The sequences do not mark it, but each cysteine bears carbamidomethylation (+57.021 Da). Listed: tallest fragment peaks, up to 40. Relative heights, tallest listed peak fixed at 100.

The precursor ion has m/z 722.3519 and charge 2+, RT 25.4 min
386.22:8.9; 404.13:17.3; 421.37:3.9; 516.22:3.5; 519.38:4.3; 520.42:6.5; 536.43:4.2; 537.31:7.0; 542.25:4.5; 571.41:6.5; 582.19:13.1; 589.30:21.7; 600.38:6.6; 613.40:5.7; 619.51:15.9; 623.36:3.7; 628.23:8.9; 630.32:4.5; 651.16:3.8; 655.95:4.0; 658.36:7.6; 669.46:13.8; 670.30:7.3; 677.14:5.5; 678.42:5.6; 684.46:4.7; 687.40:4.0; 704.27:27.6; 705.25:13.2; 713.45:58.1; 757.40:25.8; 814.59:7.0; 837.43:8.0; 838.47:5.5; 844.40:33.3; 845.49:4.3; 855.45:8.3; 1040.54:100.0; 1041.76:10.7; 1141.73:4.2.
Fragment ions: 386.22 is b_4-H2O+; 404.13 is b_4+; 582.19 is b_6-H2O+; 589.30 is y_5+; 600.38 is b_6+; 619.51 is y_12-H2O++; 628.23 is y_12++; 669.46 is b_7-H2O+; 687.40 is b_7+; 713.45 is precursor-H2O++; 757.40 is y_7+; 837.43 is b_9-H2O+; 844.40 is y_8+; 845.49 is y_8+ M+1; 855.45 is b_9+; 1040.54 is y_10+; 1141.73 is y_11+
Leading candidate: STNTPVSPAPSEEK (0.99)
Mods: none; Elemental formula: C60H98N16O25; Precursor mass error: +0.2 ppm; Share of listed intensity explained: 69%; Cleavages seen: 6 of 13; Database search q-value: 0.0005; Protein match: Ribonuclease R (rnr, O32231); Residues: 738-751; Organism: Bacillus subtilis; Neutral mass: 1442.689 Da

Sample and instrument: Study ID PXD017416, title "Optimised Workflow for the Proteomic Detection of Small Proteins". The biological source of the sample is Bacillus subtilis subsp. subtilis str. 168. Conditions of this sample: strain: 168 trp+; material: cells; extract: trypsin digest; method: LTQ Orbitrap Elite, CID. The protease used was trypsin. The technique used to fragment the peptides was CID. Fragment m/z values are accurate only to about 0.5.